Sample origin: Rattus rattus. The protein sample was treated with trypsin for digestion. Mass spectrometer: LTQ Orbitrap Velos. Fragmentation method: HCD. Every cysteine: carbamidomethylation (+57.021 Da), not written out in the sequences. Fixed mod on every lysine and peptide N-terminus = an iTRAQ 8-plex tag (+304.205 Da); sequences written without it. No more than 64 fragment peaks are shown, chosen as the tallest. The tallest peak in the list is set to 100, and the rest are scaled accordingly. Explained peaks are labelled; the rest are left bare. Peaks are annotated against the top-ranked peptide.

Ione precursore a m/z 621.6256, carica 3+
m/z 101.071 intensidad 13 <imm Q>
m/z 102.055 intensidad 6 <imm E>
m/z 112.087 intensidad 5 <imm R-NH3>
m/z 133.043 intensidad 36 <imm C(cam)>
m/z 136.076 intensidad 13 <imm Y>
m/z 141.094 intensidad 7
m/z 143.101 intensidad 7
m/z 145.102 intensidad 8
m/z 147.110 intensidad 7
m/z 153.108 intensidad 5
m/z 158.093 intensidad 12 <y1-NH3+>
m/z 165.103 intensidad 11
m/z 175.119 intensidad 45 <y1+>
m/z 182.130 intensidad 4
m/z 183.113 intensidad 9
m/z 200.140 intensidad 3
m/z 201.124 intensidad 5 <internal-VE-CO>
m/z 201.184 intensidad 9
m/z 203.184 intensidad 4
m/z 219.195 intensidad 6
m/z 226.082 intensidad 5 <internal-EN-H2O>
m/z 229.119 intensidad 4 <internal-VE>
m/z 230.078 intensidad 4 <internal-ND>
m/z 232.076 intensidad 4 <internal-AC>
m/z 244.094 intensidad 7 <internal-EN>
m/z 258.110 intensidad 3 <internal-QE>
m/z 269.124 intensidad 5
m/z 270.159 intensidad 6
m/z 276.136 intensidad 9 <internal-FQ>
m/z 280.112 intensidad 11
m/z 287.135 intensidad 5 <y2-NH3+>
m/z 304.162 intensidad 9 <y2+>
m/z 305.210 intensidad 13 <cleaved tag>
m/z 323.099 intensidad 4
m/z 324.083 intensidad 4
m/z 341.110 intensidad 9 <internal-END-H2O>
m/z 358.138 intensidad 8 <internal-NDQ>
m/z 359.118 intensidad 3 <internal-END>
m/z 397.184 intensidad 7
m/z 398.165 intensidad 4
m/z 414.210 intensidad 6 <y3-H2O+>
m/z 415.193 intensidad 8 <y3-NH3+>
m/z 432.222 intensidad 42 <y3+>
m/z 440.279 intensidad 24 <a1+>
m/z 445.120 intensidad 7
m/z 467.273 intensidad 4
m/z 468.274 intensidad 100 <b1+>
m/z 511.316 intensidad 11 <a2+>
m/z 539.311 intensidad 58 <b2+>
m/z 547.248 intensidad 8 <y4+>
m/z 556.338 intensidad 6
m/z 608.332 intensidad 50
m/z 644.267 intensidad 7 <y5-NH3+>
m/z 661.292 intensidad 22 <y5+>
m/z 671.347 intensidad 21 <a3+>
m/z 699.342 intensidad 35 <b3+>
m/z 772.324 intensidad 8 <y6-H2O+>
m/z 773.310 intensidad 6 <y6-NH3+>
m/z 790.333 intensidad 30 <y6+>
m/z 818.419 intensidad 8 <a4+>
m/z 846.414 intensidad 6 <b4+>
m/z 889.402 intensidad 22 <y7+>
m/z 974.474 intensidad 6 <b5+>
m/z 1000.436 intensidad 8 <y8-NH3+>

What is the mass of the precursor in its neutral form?
Multiplying (m/z − 1.00728) by 3 gives a neutral mass of 1861.855 Da.

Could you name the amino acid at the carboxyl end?
Arginine, symbol R.

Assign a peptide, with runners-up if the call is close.
  YACFQVENDQER (almost certain, 99%)

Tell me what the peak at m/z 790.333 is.
That peak, m/z 790.333, is y6+: the last 6 residues (ENDQER), charge 1+.

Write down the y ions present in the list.
y1, y2, y3, y4, y5, y6 and y7.